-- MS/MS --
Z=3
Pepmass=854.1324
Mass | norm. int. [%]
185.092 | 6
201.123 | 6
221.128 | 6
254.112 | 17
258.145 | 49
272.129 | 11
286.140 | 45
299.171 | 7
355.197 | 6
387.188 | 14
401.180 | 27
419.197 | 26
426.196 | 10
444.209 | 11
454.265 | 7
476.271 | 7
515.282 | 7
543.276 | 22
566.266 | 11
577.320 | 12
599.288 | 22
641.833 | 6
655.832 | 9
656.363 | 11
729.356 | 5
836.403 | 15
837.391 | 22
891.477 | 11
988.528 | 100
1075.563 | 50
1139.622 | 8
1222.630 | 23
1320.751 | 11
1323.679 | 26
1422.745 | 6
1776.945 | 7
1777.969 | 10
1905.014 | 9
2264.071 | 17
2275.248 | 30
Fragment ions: 185.09 is internal SP | 201.12 is internal TV | 258.15 is a2 | 286.14 is b2 | 355.20 is internal PGTV | 387.19 is b3 | 426.20 is b4-H2O | 444.21 is b4 | 454.27 is internal PGTVV | 476.27 is y4 | 515.28 is a5 | 543.28 is b5 | 577.32 is y5 | 656.36 is b6 | 891.48 is y8 | 988.53 is y9 | 1075.56 is y10 | 1222.63 is y11 | 1320.75 is b13-H2O | 1323.68 is y12 | 1422.75 is y13 | 1776.95 is y17 | 2275.25 is y22
Candidates:
1. [Carbamidomethyl]-VETGVLKPGTVVTFSPSNITTEVK (moderate)
2. VE[Carbamidomethyl]TGVLKPGTVVTFSPSNITTEVK (very low)
Observed mass: 2559.375 Da

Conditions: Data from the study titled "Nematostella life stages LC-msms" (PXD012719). Organism: Nematostella vectensis. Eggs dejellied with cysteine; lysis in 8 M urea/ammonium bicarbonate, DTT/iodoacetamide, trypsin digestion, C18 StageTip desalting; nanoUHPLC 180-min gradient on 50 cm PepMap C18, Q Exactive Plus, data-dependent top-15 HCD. Cleavage enzyme: trypsin. The peak lists were processed by MaxQuant, which moves fragments of known charge to their 1+ m/z.